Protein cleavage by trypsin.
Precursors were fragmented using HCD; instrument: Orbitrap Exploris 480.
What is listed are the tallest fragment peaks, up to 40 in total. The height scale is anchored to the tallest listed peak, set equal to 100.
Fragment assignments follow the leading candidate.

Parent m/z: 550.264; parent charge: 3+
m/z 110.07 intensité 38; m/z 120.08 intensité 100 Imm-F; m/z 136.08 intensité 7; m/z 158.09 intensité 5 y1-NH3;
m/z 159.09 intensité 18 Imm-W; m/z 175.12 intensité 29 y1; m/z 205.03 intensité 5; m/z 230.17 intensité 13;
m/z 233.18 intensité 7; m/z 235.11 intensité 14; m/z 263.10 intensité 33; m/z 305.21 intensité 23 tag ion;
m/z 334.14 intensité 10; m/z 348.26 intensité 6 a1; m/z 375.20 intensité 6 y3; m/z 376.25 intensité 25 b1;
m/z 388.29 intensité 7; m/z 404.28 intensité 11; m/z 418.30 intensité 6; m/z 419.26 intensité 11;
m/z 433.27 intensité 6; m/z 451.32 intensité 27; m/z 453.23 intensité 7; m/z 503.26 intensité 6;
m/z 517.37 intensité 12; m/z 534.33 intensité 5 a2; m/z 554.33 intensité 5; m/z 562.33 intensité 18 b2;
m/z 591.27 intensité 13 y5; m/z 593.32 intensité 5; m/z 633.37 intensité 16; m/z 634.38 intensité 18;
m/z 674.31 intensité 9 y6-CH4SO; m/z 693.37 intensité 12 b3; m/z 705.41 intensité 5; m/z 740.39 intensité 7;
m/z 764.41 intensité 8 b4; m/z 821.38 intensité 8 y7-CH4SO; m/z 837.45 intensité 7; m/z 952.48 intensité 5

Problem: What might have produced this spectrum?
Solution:
1) (+304.21)-AWMAFM(+15.99)SEAER (high)